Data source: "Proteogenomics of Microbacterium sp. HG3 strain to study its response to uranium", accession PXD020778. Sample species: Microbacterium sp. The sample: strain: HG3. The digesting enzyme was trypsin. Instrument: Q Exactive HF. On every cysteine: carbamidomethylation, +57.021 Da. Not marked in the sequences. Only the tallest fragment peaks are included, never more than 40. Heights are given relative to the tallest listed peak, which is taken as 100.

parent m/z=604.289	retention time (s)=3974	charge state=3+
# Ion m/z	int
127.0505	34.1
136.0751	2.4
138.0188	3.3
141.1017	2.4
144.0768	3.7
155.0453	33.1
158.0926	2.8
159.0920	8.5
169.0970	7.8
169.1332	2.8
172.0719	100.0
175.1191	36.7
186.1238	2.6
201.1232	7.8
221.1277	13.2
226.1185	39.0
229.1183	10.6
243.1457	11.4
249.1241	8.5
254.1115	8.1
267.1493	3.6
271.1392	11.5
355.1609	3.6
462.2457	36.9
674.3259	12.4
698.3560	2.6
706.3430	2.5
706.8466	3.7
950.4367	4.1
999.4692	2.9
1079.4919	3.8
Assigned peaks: {"y(1)": 175.1191, "y(3)": 462.2457, "y(5)": 674.3259, "y(11)^2": 706.3430, "b(2)": 172.0719, "b(3)": 271.1392, "y(1)-NH3": 158.0926, "y(8)-NH3": 999.4692, "b(2)-NH3": 155.0453, "b(3)-NH3": 254.1115, "a(2)": 144.0768, "a(3)": 243.1457, "internal-VE-CO": 201.1232, "internal-TF-CO": 221.1277, "internal-VE": 229.1183, "internal-TF": 249.1241, "W immonium": 159.0920, "y(11)^2+i": 706.8466}
Candidates:
* GNVETFFGERPDTWR, probability 0.90
Modifications: none; Chemical formula: C81H115N23O25; Matched intensity: 74%; Backbone bonds with an ion: 6 of 14; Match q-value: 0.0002; Observed mass: 1809.845 Da